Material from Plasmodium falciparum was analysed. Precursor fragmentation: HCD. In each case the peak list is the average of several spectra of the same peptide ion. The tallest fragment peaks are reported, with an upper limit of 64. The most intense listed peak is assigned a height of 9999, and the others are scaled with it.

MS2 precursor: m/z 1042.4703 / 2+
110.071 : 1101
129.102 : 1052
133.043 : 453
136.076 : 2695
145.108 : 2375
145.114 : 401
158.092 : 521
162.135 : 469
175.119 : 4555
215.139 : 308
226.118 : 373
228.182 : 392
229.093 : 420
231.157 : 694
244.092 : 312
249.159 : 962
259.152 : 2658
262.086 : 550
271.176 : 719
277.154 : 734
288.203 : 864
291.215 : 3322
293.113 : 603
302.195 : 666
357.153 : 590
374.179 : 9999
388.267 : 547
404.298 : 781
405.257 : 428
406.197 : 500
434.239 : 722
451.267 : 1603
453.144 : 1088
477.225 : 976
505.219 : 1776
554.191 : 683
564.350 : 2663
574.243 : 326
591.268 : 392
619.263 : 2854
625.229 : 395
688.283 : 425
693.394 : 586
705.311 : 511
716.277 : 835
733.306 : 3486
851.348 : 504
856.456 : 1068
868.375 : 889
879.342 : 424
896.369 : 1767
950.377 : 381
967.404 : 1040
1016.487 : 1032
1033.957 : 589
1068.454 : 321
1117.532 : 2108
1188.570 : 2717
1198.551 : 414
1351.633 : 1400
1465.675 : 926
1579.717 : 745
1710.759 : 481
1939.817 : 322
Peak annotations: y1 +R = 175.119, y2 +I = 288.203, y3 +Y = 451.267, y4 +I = 564.350, y5 +E = 693.394, y6 +Y = 856.456, y7 +C[+57.0215] = 1016.487, y8 +T = 1117.532, y9 +A = 1188.570, y10 +Y = 1351.633, y11 +N = 1465.675, y12 +N = 1579.717, y13 +M = 1710.759, b1 +[+144.1021]-N = 259.152, b2 +D = 374.179, b3 +M = 505.219, b4 +N = 619.263, b5 +N = 733.306, b6 +Y = 896.369, b7 +A = 967.404, b8 +T = 1068.454, y1-NH3 = 158.092, y2-NH3 = 271.176, y3-NH3 = 434.239, b2-NH3 = 357.153, b5-NH3 = 716.277, b6-NH3 = 879.342, b7-NH3 = 950.377, a1 = 231.157, a3 = 477.225, a4 = 591.268, a5 = 705.311, a6 = 868.375, prec-NH3^2+ = 1033.957, int. NN = 229.093, int. IY-CO = 249.159, int. TC[+57.0215] = 262.086, int. IY = 277.154, int. YE = 293.113, int. YEI = 406.197, int. C[+57.0215]YE = 453.144, int. TC[+57.0215]YE = 554.191, immonium C(cam) = 133.043, immonium Y = 136.076, whole tag = 145.108
Likeliest peptide: [+144.1021]-NDMNNYATC[+57.0215]YEIYIR (0.99)
Modifications: an iTRAQ 4-plex tag on the N-terminus and carbamidomethylation on C9; Backbone bonds with an ion: 14 of 14; Order not shown by the fragments: none